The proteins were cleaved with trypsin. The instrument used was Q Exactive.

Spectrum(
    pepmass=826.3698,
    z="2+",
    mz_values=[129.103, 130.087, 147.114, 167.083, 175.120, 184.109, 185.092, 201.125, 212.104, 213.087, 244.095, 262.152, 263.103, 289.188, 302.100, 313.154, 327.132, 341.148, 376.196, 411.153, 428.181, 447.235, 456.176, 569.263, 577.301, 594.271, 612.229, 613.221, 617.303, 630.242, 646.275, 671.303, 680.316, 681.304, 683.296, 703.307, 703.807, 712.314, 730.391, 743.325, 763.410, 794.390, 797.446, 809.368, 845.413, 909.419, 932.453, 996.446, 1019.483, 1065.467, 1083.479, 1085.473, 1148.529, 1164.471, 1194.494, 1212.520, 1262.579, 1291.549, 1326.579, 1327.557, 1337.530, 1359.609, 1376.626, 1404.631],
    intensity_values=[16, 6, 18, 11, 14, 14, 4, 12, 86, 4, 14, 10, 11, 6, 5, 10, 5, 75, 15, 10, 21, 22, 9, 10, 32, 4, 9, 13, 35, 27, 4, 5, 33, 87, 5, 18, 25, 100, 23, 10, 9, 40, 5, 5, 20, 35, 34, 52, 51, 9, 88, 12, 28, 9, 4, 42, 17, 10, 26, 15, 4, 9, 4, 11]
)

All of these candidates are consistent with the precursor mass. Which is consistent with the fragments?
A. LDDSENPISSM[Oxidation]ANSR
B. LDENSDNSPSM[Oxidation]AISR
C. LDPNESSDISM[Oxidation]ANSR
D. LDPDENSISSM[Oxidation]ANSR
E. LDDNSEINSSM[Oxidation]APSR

The answer is C. The counts of b and y ions that match are 7 for A, 3 for B, 15 for C, 8 for D and 3 for E.

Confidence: 0.99
Fragment ions:
mz,ion
712.314,y13++
1083.479,y10
681.304,y6
212.104,PN internal
341.148,PNE internal
996.446,y9
1019.483,y10-CH4SO
1212.520,y11
794.390,y7
617.303,y6-CH4SO
909.419,y8
932.453,y9-CH4SO
680.316,y13-CH4SO++
1148.529,y11-CH4SO
630.242,PNESSD internal
1326.579,y12
703.807,y13-NH3++
730.391,y7-CH4SO
447.235,y4
428.181,PNES internal
845.413,y8-CH4SO
703.307,y13-H2O++
376.196,y3
244.095,NE internal
175.120,y1
184.109,PN-CO internal
201.125,a2
569.263,b5
262.152,y2
743.325,b7
456.176,DPNE internal
1065.467,y10-H2O
327.132,DPN internal
185.092,DP-CO internal
594.271,y5
213.087,DP internal